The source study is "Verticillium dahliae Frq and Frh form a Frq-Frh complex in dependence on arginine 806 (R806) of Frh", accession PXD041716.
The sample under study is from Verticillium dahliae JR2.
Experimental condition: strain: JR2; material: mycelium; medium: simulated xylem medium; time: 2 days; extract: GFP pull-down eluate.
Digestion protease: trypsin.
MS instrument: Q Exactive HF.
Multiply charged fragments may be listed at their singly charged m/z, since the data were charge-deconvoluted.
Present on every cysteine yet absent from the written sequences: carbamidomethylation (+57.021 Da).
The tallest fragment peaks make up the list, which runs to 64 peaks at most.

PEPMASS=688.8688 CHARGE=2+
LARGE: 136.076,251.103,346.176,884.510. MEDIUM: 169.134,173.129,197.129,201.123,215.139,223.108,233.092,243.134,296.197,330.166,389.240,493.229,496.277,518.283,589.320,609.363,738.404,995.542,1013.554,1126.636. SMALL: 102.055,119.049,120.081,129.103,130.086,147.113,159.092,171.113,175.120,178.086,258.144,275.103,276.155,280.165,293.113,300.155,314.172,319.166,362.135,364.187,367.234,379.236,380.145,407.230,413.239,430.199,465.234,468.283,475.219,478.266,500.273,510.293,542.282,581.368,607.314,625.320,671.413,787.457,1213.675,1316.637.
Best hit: YSLEPVVAELEK, probability 0.99
Elemental formula: C63H101N13O21
Calculated monoisotopic mass: 1375.7235 Da
Error: -0.3 ppm
Stretches of unproven order: none
Fragment ions: 102.055 -> imm E, 129.103 -> y1-H2O, 130.086 -> y1-NH3, 136.076 -> imm Y, 147.113 -> y1, 169.134 -> int PV-CO, 171.113 -> int VA, 173.129 -> int SL-CO, 197.129 -> int PV, 201.123 -> int SL, 215.139 -> int LE-CO, 223.108 -> a2, 233.092 -> b2-H2O, 243.134 -> int LE, 251.103 -> b2, 258.144 -> y2-H2O, 276.155 -> y2, 296.197 -> int PVV, 300.155 -> int VAE, 314.172 -> int AEL, 330.166 -> int SLE, 346.176 -> b3-H2O, 364.187 -> b3, 367.234 -> int PVVA, 389.240 -> y3, 413.239 -> int VAEL, 465.234 -> a4, 475.219 -> b4-H2O, 493.229 -> b4, 496.277 -> int PVVAE, 500.273 -> y4-H2O, 518.283 -> y4, 589.320 -> y5, 609.363 -> int PVVAEL, 787.457 -> y7, 884.510 -> y8, 995.542 -> y9-H2O, 1013.554 -> y9, 1126.636 -> y10, 1213.675 -> y11